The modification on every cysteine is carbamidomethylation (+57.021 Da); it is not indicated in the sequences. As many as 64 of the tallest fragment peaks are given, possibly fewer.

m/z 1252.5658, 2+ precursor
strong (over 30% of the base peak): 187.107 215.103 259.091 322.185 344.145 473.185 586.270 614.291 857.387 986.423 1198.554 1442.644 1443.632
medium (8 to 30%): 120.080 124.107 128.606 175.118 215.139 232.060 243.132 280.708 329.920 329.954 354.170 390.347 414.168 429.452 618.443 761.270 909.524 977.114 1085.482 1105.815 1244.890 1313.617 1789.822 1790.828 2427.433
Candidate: DVEELEFTVEDLVEGGEYEFR
Certainty: 0.99
Formula: C111H162N24O42
Calculated mass: 2503.1278 Da
Cleavages seen: 14 of 20
Residues the ladder does not order: D1-V2, F7-V9, G15-E17, Y18-E19
Identified fragments:
120.080 imm F
175.118 y1
187.107 a2
215.103 b2
215.139 int. EL-CO
243.132 int. EL
259.091 int. EE
322.185 y2
344.145 b3
473.185 b4
586.270 b5
614.291 y4
857.387 y7
986.423 y8
1085.482 y9
1198.554 y10
1313.617 y11
1442.644 y12
1789.822 y15
1790.828 y15 M+1

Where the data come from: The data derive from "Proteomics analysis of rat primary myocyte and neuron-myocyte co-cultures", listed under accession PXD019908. The sample was obtained from Rattus norvegicus. Experimental condition: material: neonatal cardiomyocyte and sympathetic neuron co-culture cells; treatment: co-culture with sympathetic stellate neurons. The protease here was trypsin. MS/MS acquired on Q Exactive.